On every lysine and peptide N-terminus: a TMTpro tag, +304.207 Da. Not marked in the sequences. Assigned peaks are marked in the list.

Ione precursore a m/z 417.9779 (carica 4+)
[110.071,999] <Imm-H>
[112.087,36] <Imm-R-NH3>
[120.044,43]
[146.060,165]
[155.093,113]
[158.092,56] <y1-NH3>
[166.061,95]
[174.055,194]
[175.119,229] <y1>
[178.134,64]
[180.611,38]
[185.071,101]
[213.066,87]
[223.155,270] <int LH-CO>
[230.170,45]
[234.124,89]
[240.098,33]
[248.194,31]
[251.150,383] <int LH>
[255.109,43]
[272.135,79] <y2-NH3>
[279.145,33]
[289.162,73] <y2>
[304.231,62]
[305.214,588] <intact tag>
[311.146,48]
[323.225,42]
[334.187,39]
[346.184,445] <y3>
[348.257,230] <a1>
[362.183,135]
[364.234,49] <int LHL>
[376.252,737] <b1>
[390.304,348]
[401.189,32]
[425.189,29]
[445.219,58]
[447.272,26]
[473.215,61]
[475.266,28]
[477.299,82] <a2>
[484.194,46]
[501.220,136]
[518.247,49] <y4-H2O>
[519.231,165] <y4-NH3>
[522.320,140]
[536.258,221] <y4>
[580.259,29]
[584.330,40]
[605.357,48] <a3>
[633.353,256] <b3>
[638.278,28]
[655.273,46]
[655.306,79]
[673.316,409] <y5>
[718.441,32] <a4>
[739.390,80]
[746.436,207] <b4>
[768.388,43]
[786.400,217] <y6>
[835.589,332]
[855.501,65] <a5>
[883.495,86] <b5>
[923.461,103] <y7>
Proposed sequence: AEQLHLHW(kyn)GNR, probability 0.90
PTMs: oxidation to kynurenine on W8; Error: +0.5 ppm; Explained intensity: 66%; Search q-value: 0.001; Observed mass: 1667.882 Da

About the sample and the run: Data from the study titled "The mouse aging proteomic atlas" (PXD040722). The biological source of the sample is Mus musculus. The protease used was trypsin. Measurements were performed with Orbitrap Fusion Lumos as the instrument.